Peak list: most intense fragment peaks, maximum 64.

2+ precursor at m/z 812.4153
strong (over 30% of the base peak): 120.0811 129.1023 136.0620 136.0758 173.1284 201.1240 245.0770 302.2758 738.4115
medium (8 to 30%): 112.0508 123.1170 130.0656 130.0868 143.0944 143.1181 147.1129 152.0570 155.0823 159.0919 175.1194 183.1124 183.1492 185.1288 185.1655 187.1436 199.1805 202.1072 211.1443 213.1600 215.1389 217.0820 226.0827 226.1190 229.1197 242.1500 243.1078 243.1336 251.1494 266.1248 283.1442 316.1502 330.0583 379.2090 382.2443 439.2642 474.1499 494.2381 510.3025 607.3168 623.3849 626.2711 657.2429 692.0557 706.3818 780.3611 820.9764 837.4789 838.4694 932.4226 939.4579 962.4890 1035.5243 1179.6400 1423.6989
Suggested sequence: SLDENDLVDIAGHIL (confidence 0.99)
PTMs: none
Share of listed intensity explained: 28%
Organism: Ectocarpus siliculosus
Observed mass: 1622.816 Da
Order taken from the database: S1-L2, N5-L7, H13-L15
Ions assigned: 173.1284 -> a2, 183.1124 -> b2-H2O, 201.1240 -> b2, 242.1500 -> internal IAG, 266.1248 -> internal AGH, 316.1502 -> b3, 379.2090 -> internal IAGH, 382.2443 -> y3, 439.2642 -> y4, 510.3025 -> y5, 623.3849 -> y6, 657.2429 -> b6-NH3, 738.4115 -> y7, 837.4789 -> y8, 1179.6400 -> y11, 1423.6989 -> y13

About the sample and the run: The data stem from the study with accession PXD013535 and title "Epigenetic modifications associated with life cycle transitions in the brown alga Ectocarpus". This one is from Ectocarpus siliculosus. Recorded for this sample: strain: Ec32; material: histones from isolated nuclei; extract: acid-extracted histones, SDS-PAGE gel band, protease digest. Proteins were subjected to digestion with trypsin. Recorded with HCD fragmentation (instrument: Q Exactive HF-X).